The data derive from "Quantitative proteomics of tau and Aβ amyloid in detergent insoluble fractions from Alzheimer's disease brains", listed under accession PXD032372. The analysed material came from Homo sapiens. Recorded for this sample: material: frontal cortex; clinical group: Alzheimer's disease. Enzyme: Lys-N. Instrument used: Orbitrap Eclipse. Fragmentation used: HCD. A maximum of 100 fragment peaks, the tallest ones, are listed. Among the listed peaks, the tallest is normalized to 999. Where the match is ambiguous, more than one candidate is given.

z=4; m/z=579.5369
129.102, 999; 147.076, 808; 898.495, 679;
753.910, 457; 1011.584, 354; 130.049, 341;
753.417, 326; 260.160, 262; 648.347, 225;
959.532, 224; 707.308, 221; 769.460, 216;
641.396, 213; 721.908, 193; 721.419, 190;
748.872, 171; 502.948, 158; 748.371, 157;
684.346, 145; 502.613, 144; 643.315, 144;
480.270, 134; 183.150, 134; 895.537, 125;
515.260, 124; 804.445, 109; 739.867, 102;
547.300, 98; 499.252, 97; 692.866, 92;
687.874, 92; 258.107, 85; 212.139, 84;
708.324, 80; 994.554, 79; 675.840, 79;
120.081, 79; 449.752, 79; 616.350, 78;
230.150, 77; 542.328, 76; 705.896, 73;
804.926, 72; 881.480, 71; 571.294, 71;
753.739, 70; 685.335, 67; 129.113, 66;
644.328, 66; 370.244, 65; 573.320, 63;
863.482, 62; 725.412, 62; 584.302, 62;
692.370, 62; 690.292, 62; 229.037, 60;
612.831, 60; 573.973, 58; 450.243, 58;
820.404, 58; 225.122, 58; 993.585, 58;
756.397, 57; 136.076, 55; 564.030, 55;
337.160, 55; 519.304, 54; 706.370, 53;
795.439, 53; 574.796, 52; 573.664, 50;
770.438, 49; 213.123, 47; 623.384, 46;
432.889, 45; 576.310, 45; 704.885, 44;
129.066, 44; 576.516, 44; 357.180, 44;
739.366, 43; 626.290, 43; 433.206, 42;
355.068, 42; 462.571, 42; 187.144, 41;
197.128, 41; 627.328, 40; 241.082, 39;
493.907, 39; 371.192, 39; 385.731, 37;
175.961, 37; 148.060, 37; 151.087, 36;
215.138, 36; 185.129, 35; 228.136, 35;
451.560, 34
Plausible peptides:
  KTLEEEAKTHEAQIQEM[+15.9949]RQ: 0.90
PTMs: oxidation on M17
Chemical formula: C95H159N29O36S
Theoretical neutral mass: 2314.1223 Da
Precursor error: -1.7 ppm
Intensity explained: 27%
Bond coverage: 7 of 18
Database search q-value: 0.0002
Protein match: Myosin-9 (MYH9, P35579)
Protein positions: 1174-1192
Organism: Homo sapiens
Precursor neutral mass: 2314.118 Da
Ions assigned: {"147.076": "y1", "707.308": "y5", "820.404": "y6", "230.150": "b2", "584.302": "b10²⁺", "432.889": "b11³⁺", "684.346": "b12²⁺", "748.371": "b13²⁺", "499.252": "b13³⁺", "804.926": "b14²⁺", "129.066": "y1-H2O", "130.049": "y1-NH3", "515.260": "y4-CH4SO", "643.315": "y5-CH4SO", "690.292": "y5-NH3", "756.397": "y6-CH4SO", "748.872": "y12-H2O²⁺", "212.139": "b2-H2O", "213.123": "b2-NH3", "675.840": "b12-NH3²⁺", "739.366": "b13-H2O²⁺", "739.867": "b13-NH3²⁺", "371.192": "int(IQE)", "129.113": "imm R"}